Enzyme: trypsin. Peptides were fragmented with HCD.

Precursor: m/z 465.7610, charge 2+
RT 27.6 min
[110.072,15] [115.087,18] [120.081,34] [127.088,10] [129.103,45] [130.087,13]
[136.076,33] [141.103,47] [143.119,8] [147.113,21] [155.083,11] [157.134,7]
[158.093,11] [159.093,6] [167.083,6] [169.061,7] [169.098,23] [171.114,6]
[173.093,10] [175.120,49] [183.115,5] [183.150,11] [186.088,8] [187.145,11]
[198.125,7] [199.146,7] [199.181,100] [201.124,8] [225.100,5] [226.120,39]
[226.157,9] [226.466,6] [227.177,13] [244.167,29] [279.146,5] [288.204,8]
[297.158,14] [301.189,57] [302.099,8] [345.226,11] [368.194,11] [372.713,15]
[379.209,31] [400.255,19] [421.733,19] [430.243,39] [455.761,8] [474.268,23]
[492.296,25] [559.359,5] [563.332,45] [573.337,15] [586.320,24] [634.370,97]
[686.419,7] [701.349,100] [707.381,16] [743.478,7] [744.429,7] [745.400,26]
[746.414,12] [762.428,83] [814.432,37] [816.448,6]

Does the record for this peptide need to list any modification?
Negative.

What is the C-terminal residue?
The residue is arginine (R).

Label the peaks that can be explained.
Imm-F 120.081, a2 141.103, y1-17 158.093, b2 169.098, y1 175.120, b3-18 279.146, b3 297.158, b4 368.194, y3 379.209, y8-17(2+) 421.733, y8(2+) 430.243, y4 492.296, y5 563.332, y6 634.370, y7-17 745.400, y7 762.428

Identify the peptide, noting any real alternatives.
{"APQAALGFR": "very strong, 99%"}

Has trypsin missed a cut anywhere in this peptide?
No missed sites.

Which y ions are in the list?
y1, y3, y4, y5, y6, y7 and y8.

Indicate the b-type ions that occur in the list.
b2, b3 and b4.

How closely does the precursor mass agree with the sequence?
The m/z should be 465.7614 in theory, so the error is -0.9 ppm.